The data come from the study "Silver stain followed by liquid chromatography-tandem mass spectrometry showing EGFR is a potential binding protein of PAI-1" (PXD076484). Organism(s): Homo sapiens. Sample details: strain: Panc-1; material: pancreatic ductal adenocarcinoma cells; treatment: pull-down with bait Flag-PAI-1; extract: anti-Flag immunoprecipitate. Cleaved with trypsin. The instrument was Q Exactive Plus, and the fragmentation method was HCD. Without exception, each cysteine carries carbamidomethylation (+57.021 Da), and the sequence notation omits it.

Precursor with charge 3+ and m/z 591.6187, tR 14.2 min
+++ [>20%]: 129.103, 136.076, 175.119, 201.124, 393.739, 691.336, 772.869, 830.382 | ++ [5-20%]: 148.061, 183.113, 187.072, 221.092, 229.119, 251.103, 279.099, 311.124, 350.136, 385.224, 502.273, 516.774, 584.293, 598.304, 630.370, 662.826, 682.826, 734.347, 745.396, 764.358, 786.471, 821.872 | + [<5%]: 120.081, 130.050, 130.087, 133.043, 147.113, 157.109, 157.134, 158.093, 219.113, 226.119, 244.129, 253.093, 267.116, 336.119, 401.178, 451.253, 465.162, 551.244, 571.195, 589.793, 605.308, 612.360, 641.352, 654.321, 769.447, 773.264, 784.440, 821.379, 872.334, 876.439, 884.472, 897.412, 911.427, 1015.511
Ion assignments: y1 +R (175.119), y6 (786.471), y6 2+ (393.739), y7 2+ +D (451.253), y8 2+ +M (516.774), y9 2+ +Y (598.304), y10 2+ +E (662.826), y11 2+ +G (691.336), y12 2+ +Y (772.869), y13 2+ +D (830.382), b2 +ID (229.119), y1-H2O (157.109), y1-NH3 (158.093), y5-NH3 (641.352), y6-NH3 (769.447), y6-NH3 2+ (385.224), y7-NH3 (884.472), y8-NH3 (1015.511), y9-NH3 2+ (589.793), y11-NH3 2+ (682.826), y12-NH3 2+ (764.358), y13-H2O 2+ (821.379), y13-NH3 2+ (821.872), a2 (201.124), internal GE (187.072), internal YG (221.092), internal DK (244.129), internal DY-CO (251.103), internal DY (279.099), internal DYG (336.119), internal YGE (350.136), internal DYGE (465.162), Y immonium (136.076)
Peptide call: IDYGEYMDKNNVRR
Match confidence: very strong, 99%
Mods: none
Mass error: +1.7 ppm
Intensity explained: 75%
Bonds covered: 9 of 13
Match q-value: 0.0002
Protein: Single-stranded DNA-binding protein, mitochondrial (SSBP1, Q04837)
Measured neutral mass: 1771.834 Da
Order taken from the database: K9-R13